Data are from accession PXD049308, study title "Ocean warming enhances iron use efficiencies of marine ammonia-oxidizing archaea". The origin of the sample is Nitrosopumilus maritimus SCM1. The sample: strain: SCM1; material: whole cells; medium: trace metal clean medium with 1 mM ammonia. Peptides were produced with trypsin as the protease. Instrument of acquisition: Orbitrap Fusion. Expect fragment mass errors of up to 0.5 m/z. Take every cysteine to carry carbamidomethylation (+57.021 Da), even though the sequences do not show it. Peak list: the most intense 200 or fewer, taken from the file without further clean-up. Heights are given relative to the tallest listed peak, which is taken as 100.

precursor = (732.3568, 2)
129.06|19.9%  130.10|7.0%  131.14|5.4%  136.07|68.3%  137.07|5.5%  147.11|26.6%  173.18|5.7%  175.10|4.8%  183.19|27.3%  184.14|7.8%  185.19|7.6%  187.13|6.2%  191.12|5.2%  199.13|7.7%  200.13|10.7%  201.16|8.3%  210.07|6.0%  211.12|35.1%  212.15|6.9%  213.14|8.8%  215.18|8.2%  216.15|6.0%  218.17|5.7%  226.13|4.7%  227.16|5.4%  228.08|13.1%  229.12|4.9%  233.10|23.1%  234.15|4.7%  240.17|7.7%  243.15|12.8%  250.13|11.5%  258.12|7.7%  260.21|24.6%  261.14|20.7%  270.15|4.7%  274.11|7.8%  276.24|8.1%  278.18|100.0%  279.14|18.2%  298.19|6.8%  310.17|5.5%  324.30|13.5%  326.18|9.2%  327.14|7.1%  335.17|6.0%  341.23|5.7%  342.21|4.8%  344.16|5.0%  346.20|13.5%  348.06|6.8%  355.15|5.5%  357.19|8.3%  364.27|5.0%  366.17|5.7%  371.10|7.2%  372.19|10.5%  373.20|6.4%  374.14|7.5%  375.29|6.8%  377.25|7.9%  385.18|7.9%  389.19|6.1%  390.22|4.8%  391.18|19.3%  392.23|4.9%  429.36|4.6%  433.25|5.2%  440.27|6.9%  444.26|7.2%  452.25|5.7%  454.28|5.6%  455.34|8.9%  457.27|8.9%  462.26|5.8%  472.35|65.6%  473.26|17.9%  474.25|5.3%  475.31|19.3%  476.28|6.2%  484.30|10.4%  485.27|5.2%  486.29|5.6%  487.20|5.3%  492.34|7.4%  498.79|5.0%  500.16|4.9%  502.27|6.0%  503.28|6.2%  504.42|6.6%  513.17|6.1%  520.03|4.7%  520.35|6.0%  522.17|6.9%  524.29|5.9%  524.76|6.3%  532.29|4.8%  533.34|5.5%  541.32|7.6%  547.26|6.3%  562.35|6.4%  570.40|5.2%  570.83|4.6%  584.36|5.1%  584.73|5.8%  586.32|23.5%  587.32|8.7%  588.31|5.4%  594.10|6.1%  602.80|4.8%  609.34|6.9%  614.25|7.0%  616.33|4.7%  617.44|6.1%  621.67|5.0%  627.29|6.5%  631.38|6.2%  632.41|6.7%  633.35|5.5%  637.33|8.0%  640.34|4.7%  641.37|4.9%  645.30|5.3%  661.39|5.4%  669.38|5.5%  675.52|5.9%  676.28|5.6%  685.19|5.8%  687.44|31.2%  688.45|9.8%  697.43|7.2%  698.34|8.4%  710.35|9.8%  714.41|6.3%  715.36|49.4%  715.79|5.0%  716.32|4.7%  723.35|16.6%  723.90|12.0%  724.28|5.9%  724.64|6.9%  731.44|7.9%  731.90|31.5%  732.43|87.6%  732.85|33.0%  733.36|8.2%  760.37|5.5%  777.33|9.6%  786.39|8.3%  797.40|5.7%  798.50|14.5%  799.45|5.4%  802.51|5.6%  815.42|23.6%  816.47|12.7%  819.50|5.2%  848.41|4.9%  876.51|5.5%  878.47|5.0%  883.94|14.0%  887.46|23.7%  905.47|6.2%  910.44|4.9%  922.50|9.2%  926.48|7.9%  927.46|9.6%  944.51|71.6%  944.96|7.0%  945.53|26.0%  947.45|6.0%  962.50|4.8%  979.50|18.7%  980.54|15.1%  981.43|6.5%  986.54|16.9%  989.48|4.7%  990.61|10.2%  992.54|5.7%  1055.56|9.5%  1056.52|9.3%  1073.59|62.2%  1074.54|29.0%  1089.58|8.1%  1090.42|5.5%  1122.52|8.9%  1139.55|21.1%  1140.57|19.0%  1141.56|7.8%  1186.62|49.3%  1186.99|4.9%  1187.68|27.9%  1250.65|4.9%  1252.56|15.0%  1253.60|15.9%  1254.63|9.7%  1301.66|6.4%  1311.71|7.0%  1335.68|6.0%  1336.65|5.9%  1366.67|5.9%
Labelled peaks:
* 147.11 = y1
* 260.21 = y2
* 375.29 = y3
* 472.35 = y4
* 586.32 = y5
* 687.44 = y6
* 815.42 = y7
* 944.51 = y8
* 1073.59 = y9
* 1186.62 = y10
* 278.18 = b2
* 391.18 = b3
* 520.35 = b4
* 777.33 = b6
* 878.47 = b7
* 992.54 = b8
* 1089.58 = b9
* 129.06 = y1-18
* 454.28 = y4-18
* 669.38 = y6-18
* 797.40 = y7-18
* 926.48 = y8-18
* 927.46 = y8-17
* 1055.56 = y9-18
* 374.14 = b3-17
* 502.27 = b4-18
* 503.28 = b4-17
* 631.38 = b5-18
* 760.37 = b6-17
* 250.13 = a2
* 723.35 = precursor-18^2
* 392.23 = b3 iso1
* 473.26 = y4 iso1
* 587.32 = y5 iso1
* 688.45 = y6 iso1
* 816.47 = y7 iso1
* 1074.54 = y9 iso1
* 1090.42 = b9 iso1
Best hit: YNLEEQTNPDLK
Posterior probability: 99%
Precursor mass error: +3.5 ppm | Backbone bonds with an ion: 10 of 11 | Taxon: Nitrosopumilus maritimus | Residues whose order the peaks leave open: Y1-N2